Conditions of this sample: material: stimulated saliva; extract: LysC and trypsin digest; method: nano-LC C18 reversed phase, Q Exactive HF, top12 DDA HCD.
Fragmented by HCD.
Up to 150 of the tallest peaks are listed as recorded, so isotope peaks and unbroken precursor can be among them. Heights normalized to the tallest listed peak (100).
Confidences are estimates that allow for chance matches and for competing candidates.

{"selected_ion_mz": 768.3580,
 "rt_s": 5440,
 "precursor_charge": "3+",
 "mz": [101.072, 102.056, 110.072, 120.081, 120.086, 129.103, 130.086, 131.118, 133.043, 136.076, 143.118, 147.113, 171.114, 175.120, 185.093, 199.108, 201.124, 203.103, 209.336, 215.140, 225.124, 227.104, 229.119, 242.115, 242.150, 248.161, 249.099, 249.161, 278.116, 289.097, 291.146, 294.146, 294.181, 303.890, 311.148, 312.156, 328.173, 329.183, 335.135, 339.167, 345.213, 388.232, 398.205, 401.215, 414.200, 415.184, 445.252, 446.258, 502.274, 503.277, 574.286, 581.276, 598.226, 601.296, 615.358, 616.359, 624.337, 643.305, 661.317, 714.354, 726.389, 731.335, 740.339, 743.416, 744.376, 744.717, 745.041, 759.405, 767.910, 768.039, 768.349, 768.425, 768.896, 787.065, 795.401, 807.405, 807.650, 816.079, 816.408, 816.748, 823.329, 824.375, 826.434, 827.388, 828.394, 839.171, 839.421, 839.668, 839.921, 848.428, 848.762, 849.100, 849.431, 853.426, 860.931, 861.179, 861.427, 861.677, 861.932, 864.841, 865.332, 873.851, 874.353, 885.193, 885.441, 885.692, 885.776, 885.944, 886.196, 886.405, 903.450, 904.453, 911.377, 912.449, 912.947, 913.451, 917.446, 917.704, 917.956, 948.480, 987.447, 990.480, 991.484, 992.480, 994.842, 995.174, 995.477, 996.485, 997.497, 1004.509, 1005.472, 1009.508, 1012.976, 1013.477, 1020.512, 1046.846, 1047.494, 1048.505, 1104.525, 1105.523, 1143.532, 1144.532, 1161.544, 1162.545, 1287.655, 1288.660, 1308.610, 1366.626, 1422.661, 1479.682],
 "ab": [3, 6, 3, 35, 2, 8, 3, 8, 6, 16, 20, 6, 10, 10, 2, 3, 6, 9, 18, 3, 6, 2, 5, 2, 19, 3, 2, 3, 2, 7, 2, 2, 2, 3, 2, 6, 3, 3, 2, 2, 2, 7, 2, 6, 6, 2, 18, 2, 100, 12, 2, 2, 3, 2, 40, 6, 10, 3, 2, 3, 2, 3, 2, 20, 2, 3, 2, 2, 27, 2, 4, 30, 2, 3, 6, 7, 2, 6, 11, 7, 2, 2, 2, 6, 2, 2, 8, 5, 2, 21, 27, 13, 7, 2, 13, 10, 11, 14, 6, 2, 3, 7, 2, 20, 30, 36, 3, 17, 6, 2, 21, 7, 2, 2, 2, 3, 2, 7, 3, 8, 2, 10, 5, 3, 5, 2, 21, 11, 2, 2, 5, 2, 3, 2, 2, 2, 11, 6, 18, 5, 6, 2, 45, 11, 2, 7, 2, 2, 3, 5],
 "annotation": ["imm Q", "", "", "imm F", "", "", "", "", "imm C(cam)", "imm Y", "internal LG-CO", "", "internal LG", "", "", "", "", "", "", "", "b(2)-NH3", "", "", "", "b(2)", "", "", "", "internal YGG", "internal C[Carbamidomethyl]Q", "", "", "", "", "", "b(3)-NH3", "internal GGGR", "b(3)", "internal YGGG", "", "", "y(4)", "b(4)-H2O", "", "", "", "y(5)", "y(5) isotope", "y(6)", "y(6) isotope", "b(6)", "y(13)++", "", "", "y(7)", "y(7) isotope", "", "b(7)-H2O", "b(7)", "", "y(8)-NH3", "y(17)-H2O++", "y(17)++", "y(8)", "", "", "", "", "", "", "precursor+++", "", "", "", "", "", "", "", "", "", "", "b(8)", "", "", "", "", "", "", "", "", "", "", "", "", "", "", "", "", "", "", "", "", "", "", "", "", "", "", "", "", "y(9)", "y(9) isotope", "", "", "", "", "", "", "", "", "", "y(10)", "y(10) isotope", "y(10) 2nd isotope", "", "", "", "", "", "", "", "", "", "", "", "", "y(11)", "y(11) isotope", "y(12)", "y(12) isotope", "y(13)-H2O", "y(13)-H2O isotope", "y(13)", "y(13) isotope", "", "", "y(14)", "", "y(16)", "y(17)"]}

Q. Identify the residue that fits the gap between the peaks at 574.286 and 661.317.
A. A difference of 87.031 is observed; it matches serine (S), residue mass 87.032.

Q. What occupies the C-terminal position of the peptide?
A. V, that is, valine.

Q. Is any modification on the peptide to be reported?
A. The answer is yes: carbamidomethylation on C17.

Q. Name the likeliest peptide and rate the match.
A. LQSSSASYGGGFGGGSC[Carbamidomethyl]QLGGGRGV
Confidence: near certain
Also possible: nothing close